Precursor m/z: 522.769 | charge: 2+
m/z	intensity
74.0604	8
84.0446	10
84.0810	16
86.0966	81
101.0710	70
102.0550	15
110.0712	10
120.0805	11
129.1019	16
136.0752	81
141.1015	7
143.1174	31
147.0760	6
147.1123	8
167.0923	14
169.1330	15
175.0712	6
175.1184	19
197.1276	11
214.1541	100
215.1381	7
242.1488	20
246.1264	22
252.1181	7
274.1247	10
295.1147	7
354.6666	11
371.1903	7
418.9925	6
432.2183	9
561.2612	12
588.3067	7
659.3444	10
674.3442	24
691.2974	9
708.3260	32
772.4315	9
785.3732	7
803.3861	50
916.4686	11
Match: [+57.0215]-ALELEQER, probability 80%; none of these, probability 20%
Precursor neutral mass: 1043.523 Da
What each peak is:
ion	m/z
imm. E-H2O	84.0446
imm. L/I	86.0966
a1	101.0710
imm. E	102.0550
y1	175.1184
a2	214.1541
b2	242.1488
b3	371.1903
y3	432.2183
y4	561.2612
y5	674.3442
y6-H2O	785.3732
y6	803.3861
y7	916.4686

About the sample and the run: Sample details: material: lung. Peptides were generated by digestion with trypsin. Peptide fragmentation: HCD.